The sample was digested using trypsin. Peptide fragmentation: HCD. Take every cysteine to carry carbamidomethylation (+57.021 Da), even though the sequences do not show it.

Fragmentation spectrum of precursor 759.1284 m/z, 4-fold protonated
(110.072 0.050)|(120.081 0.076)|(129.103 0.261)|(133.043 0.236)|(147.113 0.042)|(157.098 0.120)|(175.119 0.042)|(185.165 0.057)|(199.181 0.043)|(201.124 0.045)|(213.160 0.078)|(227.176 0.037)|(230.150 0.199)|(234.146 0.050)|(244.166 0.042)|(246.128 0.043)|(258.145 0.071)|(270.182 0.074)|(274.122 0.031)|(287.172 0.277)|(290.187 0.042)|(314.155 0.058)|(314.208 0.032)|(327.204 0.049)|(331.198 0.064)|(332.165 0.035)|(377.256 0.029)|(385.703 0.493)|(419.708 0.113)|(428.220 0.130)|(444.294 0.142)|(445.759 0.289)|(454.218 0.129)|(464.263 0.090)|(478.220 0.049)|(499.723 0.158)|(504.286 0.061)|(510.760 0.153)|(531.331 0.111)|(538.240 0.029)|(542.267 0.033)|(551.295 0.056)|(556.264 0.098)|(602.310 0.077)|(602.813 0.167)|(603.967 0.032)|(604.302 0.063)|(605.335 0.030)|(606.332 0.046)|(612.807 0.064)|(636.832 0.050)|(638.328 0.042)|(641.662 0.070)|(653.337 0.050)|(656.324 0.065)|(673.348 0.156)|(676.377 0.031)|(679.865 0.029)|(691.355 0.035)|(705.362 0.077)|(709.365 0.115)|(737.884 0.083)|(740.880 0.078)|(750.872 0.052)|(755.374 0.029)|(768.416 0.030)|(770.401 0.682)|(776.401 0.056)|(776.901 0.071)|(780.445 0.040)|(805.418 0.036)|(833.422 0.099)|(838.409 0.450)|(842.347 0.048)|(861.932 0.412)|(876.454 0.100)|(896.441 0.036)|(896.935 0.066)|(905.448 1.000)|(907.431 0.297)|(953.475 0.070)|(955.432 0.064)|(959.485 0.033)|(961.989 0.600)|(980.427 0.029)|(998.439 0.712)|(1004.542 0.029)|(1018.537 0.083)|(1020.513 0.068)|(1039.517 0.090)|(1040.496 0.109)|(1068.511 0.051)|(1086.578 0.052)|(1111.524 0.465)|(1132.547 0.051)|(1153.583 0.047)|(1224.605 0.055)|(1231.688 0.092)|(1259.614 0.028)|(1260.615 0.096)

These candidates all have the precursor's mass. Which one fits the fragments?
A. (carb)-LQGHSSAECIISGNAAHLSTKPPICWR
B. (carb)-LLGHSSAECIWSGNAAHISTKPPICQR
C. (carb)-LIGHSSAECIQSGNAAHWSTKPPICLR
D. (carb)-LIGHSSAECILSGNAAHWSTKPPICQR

D, sequence (carb)-LIGHSSAECILSGNAAHWSTKPPICQR. Counting the matched b and y ions gives 3 for A, 24 for B, 17 for C and 35 for D.

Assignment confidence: confident, 99%
Ion assignments: 175.119 = y1; 673.348 = y5; 770.401 = y6; 385.703 = y6++; 1086.578 = y9; 636.832 = y10++; 705.362 = y11++; 740.880 = y12++; 776.401 = y13++; 833.422 = y14++; 861.932 = y15++; 905.448 = y16++; 603.967 = y16+++; 961.989 = y17++; 641.662 = y17+++; 1018.537 = y18++; 157.098 = b1; 270.182 = b2; 327.204 = b3; 464.263 = b4; 551.295 = b5; 638.328 = b6; 709.365 = b7; 838.409 = b8; 419.708 = b8++; 998.439 = b9; 499.723 = b9++; 1111.524 = b10; 556.264 = b10++; 1224.605 = b11; 612.807 = b11++; 656.324 = b12++; 1068.511 = b20++; 1132.547 = b21++; 755.374 = b21+++; 896.441 = y16-H2O++; 896.935 = y16-NH3++; 953.475 = y17-NH3++; 691.355 = b7-H2O; 980.427 = b9-H2O; 129.103 = a1; 199.181 = internal IL-CO; 201.124 = internal LS; 227.176 = internal IL; 230.150 = internal TK; 246.128 = internal CI-CO; 258.145 = internal LSG; 274.122 = internal CI; 314.208 = internal ILS; 110.072 = Imm-H; 133.043 = Imm-C(cam); 604.302 = y16+++ iso1; 776.901 = y13++ iso1